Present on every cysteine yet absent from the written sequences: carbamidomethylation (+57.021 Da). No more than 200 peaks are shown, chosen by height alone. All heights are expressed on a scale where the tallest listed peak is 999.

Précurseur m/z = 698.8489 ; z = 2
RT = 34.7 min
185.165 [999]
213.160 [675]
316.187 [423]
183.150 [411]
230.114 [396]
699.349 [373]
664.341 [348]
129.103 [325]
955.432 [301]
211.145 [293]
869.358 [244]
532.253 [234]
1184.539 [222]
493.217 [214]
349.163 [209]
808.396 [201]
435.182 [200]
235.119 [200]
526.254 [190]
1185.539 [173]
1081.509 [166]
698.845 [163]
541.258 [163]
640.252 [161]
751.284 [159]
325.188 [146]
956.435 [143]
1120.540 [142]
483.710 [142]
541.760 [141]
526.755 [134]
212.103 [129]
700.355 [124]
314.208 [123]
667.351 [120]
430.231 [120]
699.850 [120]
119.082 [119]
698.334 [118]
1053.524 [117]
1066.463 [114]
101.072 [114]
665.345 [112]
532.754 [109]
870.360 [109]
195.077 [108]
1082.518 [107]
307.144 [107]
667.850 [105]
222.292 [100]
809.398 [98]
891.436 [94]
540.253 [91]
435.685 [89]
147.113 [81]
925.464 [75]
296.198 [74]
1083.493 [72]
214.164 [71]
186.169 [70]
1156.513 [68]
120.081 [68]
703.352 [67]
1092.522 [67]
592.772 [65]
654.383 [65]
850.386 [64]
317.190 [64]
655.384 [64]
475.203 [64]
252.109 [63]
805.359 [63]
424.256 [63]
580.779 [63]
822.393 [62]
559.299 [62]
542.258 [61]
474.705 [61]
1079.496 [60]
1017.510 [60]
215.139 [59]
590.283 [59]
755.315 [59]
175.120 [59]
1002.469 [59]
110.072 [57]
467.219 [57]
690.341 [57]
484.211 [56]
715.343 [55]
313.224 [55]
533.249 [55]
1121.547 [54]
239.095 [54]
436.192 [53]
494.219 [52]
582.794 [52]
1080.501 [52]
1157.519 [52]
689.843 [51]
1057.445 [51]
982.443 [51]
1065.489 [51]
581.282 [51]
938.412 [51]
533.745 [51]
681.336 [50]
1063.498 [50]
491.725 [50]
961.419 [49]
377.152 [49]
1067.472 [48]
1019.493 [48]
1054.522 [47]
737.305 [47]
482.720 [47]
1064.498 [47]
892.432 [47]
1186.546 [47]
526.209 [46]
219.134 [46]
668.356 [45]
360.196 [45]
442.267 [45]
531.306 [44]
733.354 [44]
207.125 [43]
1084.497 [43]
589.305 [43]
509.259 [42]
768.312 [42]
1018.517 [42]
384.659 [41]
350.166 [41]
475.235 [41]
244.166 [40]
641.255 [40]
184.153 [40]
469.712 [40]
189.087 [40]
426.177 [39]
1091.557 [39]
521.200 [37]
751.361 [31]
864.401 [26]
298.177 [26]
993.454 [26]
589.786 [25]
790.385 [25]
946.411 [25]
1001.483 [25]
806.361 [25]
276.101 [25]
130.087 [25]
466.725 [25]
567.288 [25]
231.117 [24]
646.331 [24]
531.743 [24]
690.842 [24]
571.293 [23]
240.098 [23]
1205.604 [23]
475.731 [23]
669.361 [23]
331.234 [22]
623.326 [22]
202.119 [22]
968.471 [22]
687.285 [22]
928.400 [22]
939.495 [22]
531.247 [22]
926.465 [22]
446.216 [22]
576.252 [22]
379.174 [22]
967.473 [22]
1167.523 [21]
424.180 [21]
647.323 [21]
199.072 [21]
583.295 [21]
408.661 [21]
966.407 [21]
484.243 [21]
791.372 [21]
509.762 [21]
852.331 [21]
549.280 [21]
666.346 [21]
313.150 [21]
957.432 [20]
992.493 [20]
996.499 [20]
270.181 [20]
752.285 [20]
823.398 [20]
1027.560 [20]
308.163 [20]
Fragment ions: 101.072 [imm Q]; 110.072 [imm H]; 183.150 [internal PI-CO]; 184.153 [internal PI-CO isotope]; 185.165 [a2+]; 186.169 [a2+ isotope]; 202.119 [internal TQ-CO]; 207.125 [internal PH-CO]; 211.145 [internal PI]; 212.103 [internal NP]; 213.160 [b2+]; 214.164 [b2+ isotope]; 215.139 [internal LT]; 219.134 [y2+]; 230.114 [internal TQ]; 231.117 [internal TQ isotope]; 235.119 [internal PH]; 252.109 [internal HN]; 276.101 [internal QM(ox)]; 296.198 [b3-H2O+]; 298.177 [y3-H2O+]; 314.208 [b3+]; 316.187 [y3+]; 317.190 [y3+ isotope]; 325.188 [internal NPI]; 349.163 [internal PHN]; 350.166 [internal PHN isotope]; 377.152 [internal TQM(ox)]; 379.174 [internal GSPH]; 424.256 [b4-H2O+]; 430.231 [y4+]; 436.192 [internal SPHN]; 442.267 [b4+]; 446.216 [internal PHNP]; 475.235 [b9-H2O++]; 532.253 [b10-H2O++]; 532.754 [b10-H2O++ isotope]; 533.249 [y10-H2O++]; 541.258 [b10++]; 541.760 [b10++ isotope]; 542.258 [b10++ 2nd isotope]; 549.280 [y5-H2O+]; 559.299 [internal PHNPI]; 567.288 [y5+]; 571.293 [b5-H2O+]; 580.779 [b11-H2O++]; 581.282 [b11-H2O++ isotope]; 589.305 [b5+]; 589.786 [b11++]; 592.772 [y11++]; 664.341 [y6+]; 665.345 [y6+ isotope]; 666.346 [y6+ 2nd isotope]; 669.361 [b7-CH4SO+]; 689.843 [parent-H2O++]; 690.341 [parent-NH3++]; 690.842 [parent-NH3++ isotope]; 698.845 [parent++]; 715.343 [b7-H2O+]; 733.354 [b7+]; 790.385 [y8-H2O+]; 791.372 [y8-NH3+]; 808.396 [y8+]; 809.398 [y8+ isotope]; 891.436 [y9-CH4SO+]; 892.432 [y9-CH4SO+ isotope]; 938.412 [y9-NH3+]; 955.432 [y9+]; 956.435 [y9+ isotope]; 957.432 [y9+ 2nd isotope]; 967.473 [b9+]; 968.471 [b9+ isotope]; 1017.510 [b10-CH4SO+]; 1018.517 [b10-CH4SO+ isotope]; 1019.493 [y10-CH4SO+]; 1063.498 [b10-H2O+]; 1064.498 [b10-H2O+ isotope]; 1065.489 [y10-H2O+]; 1066.463 [y10-NH3+]; 1067.472 [y10-NH3+ isotope]; 1081.509 [b10+]; 1082.518 [b10+ isotope]; 1083.493 [y10+]; 1084.497 [y10+ isotope]; 1120.540 [y11-CH4SO+]; 1121.547 [y11-CH4SO+ isotope]; 1184.539 [y11+]; 1185.539 [y11+ isotope]; 1186.546 [y11+ 2nd isotope]
Match: VLTQM(ox)GSPHNPIS, near certain
Modified residues: oxidation on M5
Chemical formula: C59H97N17O20S
Error: +1.1 ppm
Share of listed intensity explained: 58%
Bonds covered: 9 of 12
Precursor neutral mass: 1395.683 Da

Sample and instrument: The sample comes from Homo sapiens. Conditions of this sample: material: bladder tissue; method: LC-MS/MS, Q Exactive HF. Dissociation method: HCD.